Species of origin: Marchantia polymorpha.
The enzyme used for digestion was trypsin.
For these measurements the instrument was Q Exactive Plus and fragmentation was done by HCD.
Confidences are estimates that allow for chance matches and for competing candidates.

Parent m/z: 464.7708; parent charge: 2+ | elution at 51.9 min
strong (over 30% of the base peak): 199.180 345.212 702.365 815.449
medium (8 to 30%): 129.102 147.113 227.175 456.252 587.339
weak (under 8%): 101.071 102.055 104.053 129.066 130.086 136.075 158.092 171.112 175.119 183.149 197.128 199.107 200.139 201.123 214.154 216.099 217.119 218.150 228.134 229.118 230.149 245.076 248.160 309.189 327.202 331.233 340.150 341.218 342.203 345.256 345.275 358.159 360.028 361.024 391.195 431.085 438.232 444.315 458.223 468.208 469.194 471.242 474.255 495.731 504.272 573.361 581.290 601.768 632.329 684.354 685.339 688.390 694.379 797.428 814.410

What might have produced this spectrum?
ILDIEPTK - 99%

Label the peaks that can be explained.
y1 = 147.113, y2 = 248.160, y3 = 345.212, y4 = 474.255, y5 = 587.339, y6 = 702.365, y7 = 815.449, b2 = 227.175, b3 = 342.203, y1-H2O = 129.102, y1-NH3 = 130.086, y2-H2O = 230.149, y3-H2O = 327.202, y4-NH3++ = 229.118, y6-H2O = 684.354, y6-NH3 = 685.339, a2 = 199.180, internal PT-CO = 171.112, internal PT = 199.107, internal DIE-H2O = 340.150, internal DIE = 358.159, internal LDIE = 471.242, Imm-E = 102.055

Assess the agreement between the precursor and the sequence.
The calculated m/z equals 464.7711; accordingly, the error equals -0.7 ppm.

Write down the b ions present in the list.
b2 and b3.

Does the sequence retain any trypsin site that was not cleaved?
None present.